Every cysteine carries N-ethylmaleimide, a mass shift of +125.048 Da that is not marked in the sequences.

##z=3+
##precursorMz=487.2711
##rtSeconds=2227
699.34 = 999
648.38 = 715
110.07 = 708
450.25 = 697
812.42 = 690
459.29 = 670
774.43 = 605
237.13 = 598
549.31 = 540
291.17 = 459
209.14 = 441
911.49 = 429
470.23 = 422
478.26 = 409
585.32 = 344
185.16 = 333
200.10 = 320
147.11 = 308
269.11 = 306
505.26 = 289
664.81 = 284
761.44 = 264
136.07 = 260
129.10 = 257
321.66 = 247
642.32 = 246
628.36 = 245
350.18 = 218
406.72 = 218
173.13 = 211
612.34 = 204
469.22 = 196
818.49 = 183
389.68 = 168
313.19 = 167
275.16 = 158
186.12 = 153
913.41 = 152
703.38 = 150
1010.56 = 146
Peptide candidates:
- HVNVVVIGHVDSGK (0.99)
Mods: none
Molecular formula: C64H106N20O19
Calculated monoisotopic mass: 1458.7943 Da
Share of listed intensity explained: 65%
Bond coverage: 9 of 13
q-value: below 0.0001
Residues whose order the peaks leave open: H1-V2, N3-V4, V10-D11, S12-G13
What each peak is:
imm H: 110.07
y1-H2O+: 129.10
y1+: 147.11
y2-H2O+: 186.12
a2+: 209.14
b2+: 237.13
b5++: 275.16
y3+: 291.17
int. VNV: 313.19
y6++: 321.66
y7++: 350.18
y8++: 406.72
b4+: 450.25
y5+: 505.26
b5+: 549.31
b11++: 585.32
y12++: 612.34
y6+: 642.32
b6+: 648.38
y7+: 699.34
y8+: 812.42
b8+: 818.49
y9+: 911.49
y10+: 1010.56

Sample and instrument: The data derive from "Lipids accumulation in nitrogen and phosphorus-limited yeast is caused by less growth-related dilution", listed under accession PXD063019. The study covers Yarrowia lipolytica and Rhodotorula toruloides. Experimental condition: strain: IFO0880; material: cells; method: label-free data-dependent acquisition, Orbitrap Fusion Lumos. Proteolysis was carried out with trypsin. Spectra were acquired by HCD fragmentation.